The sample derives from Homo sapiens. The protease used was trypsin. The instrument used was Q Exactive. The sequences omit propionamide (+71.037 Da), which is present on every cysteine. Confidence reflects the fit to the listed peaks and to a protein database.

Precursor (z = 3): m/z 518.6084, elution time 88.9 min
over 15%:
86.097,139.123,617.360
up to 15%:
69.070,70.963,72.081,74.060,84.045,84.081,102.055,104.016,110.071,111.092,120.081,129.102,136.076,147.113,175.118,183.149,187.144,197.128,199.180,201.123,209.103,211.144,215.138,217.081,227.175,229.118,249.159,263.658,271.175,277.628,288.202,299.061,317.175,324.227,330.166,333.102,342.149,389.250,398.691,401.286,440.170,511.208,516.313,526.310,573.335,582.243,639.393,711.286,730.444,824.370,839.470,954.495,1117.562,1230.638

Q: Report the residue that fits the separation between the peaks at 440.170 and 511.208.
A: Difference 71.038, in line with alanine (A) (residue mass 71.037).

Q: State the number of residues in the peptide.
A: The peptide has 13 residues.

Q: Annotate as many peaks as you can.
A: y1 +R at 175.118, y2 +L at 288.202, y3 +L at 401.286, y4 +D at 516.313, y5 +T at 617.360, y6 +I at 730.444, b3 +CQH at 440.170, b4 +A at 511.208, b5 +A at 582.243, b6 +E at 711.286, b7 +I at 824.370, y2-NH3 at 271.175, internal IT-CO at 187.144, internal IT-H2O at 197.128, internal II-CO at 199.180, internal DL-CO at 201.123, internal HA at 209.103, internal IT at 215.138, internal TD at 217.081, internal II at 227.175, internal DL at 229.118, internal ITD at 330.166, imm T at 74.060, imm E-H2O at 84.045, imm L/I at 86.097, imm E at 102.055, imm H at 110.071

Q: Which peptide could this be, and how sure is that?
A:
* CQHAAEIITDLLR (99%)
Likely also present: IPLLYDAEIHLTR [z=3] - b2 at 211.144, b3 at 324.227, y3 at 389.250, y4 at 526.310, y5 at 639.393, y7 at 839.470, y8 at 954.495, y9 at 1117.562, y10 at 1230.638